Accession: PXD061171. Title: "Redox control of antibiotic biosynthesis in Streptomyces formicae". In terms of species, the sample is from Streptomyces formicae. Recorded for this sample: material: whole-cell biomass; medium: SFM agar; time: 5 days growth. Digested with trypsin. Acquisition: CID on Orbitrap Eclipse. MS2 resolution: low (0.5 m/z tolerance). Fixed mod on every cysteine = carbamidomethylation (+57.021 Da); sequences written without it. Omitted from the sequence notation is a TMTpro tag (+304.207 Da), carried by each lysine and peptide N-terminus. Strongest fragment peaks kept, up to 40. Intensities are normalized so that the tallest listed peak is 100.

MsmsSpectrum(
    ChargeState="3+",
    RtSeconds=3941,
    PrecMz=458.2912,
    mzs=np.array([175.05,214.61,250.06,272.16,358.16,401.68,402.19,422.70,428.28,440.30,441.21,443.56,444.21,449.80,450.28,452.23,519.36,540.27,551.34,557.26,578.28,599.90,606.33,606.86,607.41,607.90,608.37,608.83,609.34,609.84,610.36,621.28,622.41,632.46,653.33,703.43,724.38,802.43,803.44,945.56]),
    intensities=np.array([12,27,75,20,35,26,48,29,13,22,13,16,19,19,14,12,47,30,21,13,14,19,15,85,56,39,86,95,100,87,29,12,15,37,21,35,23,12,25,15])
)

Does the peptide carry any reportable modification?
The answer is no.

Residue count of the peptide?
The peptide has 9 residues.

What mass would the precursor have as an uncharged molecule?
1371.852 Da; that is (m/z − 1.00728) times 3.

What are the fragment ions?
y1 (175.05), y2 (272.16), y3 (428.28), y3++ (214.61), y4 (557.26), b2 (519.36), b3 (632.46), b4 (703.43), b6 (945.56), b7++ (551.34), b8++ (599.90), y5-NH3 (653.33), y6-NH3 (724.38)

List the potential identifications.
TLLALERPR, 99%

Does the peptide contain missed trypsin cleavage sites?
None were missed.